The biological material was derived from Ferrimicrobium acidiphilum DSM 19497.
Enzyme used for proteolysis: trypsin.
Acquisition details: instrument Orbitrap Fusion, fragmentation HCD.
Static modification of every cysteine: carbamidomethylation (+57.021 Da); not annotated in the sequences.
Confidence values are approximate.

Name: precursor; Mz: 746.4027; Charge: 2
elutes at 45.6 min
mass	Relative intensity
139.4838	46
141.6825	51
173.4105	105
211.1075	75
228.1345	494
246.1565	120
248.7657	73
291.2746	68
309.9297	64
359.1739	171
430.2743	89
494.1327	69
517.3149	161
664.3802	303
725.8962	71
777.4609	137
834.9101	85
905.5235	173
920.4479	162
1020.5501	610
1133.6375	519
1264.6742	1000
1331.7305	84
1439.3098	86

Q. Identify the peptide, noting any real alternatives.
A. VQMIDQLFSAIAR
Certainty: almost certain, 99%

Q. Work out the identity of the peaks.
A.
- b2-NH3, 211.1075
- b2, 228.1345
- y2, 246.1565
- b3, 359.1739
- y4, 430.2743
- y5, 517.3149
- y6, 664.3802
- y7, 777.4609
- y8, 905.5235
- y9, 1020.5501
- y10, 1133.6375
- y11, 1264.6742

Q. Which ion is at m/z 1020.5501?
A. That's y9 at m/z 1020.5501, in other words the last 9 residues (DQLFSAIAR), charge 1+.